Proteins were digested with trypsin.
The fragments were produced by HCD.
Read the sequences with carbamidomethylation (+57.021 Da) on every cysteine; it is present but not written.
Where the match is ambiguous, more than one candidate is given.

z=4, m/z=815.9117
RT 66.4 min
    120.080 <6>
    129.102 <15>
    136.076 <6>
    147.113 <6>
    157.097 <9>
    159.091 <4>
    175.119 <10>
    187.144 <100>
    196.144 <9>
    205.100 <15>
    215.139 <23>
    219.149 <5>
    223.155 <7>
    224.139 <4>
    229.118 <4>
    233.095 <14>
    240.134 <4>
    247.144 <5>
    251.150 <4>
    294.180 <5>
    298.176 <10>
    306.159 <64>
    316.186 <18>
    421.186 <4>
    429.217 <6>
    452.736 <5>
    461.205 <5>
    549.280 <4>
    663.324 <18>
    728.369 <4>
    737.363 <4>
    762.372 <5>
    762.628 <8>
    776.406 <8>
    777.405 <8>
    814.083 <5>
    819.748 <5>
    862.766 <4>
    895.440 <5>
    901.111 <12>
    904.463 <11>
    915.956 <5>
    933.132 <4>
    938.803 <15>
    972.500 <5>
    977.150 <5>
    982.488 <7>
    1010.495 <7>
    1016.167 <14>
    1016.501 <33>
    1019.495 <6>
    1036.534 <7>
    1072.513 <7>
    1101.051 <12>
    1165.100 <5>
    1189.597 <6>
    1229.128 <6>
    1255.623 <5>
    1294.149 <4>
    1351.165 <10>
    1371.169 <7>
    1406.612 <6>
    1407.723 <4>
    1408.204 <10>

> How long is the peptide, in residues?
27 residues in total.

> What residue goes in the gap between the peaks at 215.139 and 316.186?
The peaks are 101.047 apart, matching threonine (T) with residue mass 101.048.

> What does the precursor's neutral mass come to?
The expression (m/z − 1.00728) × 4 evaluates to 3259.618 Da.

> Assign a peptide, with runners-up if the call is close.
  TITMLDEQKEQLNRIEEGLDQINKDMR (confident, 99%)

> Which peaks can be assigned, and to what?
175.119 [y1]; 187.144 [a2]; 205.100 [TM-CO internal]; 215.139 [b2]; 229.118 [LD internal]; 233.095 [TM internal]; 298.176 [b3-H2O]; 306.159 [y2]; 316.186 [b3]; 421.186 [y3]; 429.217 [b4-H2O]; 452.736 [y7²⁺]; 461.205 [TMLD internal]; 549.280 [y4]; 663.324 [y5]; 762.372 [y25⁴⁺]; 762.628 [y25⁴⁺ isotope]; 776.406 [y6]; 777.405 [y6 isotope]; 819.748 [y20³⁺]; 862.766 [y21³⁺]; 901.111 [y22³⁺]; 904.463 [y7]; 915.956 [y15²⁺]; 938.803 [y23³⁺]; 972.500 [y16²⁺]; 982.488 [y24³⁺]; 1016.167 [y25³⁺]; 1016.501 [y25³⁺ isotope]; 1019.495 [y8]; 1101.051 [y18²⁺]; 1165.100 [y19²⁺]; 1229.128 [y20²⁺]; 1351.165 [y22²⁺]